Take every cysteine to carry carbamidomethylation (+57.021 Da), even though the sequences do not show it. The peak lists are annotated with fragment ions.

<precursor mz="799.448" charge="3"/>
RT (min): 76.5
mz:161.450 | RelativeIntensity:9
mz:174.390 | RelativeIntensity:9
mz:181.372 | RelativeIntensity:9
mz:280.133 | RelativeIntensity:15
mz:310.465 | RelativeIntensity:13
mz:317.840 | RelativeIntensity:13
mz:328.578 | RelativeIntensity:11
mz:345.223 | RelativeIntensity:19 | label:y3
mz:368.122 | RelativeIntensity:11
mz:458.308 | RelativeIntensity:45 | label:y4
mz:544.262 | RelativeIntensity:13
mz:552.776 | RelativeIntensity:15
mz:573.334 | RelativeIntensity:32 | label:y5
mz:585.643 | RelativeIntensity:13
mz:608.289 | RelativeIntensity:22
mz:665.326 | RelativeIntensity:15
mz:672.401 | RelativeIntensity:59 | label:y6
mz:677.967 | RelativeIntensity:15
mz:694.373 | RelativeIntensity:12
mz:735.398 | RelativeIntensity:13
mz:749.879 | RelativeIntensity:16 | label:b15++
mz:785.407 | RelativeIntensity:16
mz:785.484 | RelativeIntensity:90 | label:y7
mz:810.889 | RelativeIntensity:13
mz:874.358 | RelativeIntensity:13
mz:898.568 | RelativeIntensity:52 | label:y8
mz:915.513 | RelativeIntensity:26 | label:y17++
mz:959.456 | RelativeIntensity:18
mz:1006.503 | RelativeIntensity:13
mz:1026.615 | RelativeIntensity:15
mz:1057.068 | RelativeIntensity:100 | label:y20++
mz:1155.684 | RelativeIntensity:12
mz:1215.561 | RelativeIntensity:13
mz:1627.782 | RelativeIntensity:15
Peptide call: LGLPADARDYGIGAQILVDLGIR
Match confidence: 90%
Mods: none
Elemental formula: C107H178N30O32
Calculated mass: 2395.3223 Da
Intensity explained: 57%
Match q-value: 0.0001
Precursor neutral mass: 2395.322 Da
Residues whose order the peaks leave open: L1-L3, P4-D6, A7-Q15, G21-R23

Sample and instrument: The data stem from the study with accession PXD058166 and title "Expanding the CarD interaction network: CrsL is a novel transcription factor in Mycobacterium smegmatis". Sample: Mycolicibacterium smegmatis. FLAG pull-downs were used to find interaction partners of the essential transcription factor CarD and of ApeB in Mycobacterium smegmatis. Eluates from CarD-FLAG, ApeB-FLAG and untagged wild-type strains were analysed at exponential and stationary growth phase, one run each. Sample details: material: cells; genotype: ApeB-FLAG; treatment: anhydrotetracycline induction; dose: 10 ng/mL anhydrotetracycline; time: stationary phase (24 h); medium: Middlebrook 7H9 with 0.2% glycerol and 0.05% Tween 80; extract: anti-FLAG immunoprecipitation eluate. Proteins were cut into peptides with trypsin. Acquisition details: instrument Orbitrap Fusion Lumos, fragmentation HCD.